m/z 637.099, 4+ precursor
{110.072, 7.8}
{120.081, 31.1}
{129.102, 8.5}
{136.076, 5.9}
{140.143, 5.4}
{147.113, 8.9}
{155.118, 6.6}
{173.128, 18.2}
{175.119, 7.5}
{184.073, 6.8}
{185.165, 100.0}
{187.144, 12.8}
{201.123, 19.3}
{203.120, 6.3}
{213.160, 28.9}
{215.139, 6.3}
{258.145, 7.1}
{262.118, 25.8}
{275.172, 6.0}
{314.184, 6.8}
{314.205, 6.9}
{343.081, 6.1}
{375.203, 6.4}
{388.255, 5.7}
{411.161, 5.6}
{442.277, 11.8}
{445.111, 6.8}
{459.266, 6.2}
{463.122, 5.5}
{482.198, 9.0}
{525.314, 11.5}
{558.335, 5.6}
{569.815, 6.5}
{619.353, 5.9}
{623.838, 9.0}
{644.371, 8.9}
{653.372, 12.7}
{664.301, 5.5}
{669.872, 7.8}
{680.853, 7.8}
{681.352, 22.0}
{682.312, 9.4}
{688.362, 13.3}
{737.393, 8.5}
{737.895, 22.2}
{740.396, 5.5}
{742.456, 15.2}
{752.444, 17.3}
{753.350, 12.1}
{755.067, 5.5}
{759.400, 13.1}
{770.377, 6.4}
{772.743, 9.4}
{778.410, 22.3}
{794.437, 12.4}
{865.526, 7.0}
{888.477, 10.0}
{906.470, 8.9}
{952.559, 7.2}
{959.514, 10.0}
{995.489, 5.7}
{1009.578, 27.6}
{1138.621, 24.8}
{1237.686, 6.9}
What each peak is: 185.165 [a2]; 213.160 [b2]; 1009.578 [y9]; 1138.621 [y10]; 778.410 [y21(3+)]; 752.444 [y6]; 653.372 [y5]; 525.314 [y4]; 147.113 [y1]; 129.102 [y1-H2O]; 110.072 [imm H]; 669.872 [y12(2+)]; 952.559 [y8]; 258.145 [y2-NH3]; 865.526 [y7]; 1237.686 [y11]; 314.184 [int(AK(gg))]; 569.815 [y10(2+)]; 275.172 [y2]; 619.353 [y11(2+)]; 388.255 [y3]; 411.161 [int(ADSH)]
Match: VIADSHASLAK(gg)TVEGSIVQHLQK
Match confidence: almost certain, 99%
Chemical formula: C110H185N33O36 | Theoretical neutral mass: 2544.3660 Da | Explained intensity: 44% | Bonds covered: 13 of 22 | Protein match: Cytoplasm protein (A0A0F7SJK3) | Residues: 104-126 | Organism: Phaffia rhodozyma
Likely co-fragmented peptide: SLIASISSLPER/2 at m/z 636.86, with 175.119 [y1]; 201.123 [b2]; 314.205 [b3]; 688.362 [y6]; 888.477 [y8]; 959.514 [y9]

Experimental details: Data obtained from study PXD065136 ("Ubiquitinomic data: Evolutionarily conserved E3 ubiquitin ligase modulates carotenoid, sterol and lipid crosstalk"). Species sampled: Phaffia rhodozyma. Sample conditions: strain: CBS 6938; material: cells; time: 12 h culture; extract: K-ε-GG ubiquitin remnant peptide enrichment. The peptides come from proteins digested with trypsin. The instrument in this experiment was Q Exactive HF-X; ions were fragmented by HCD.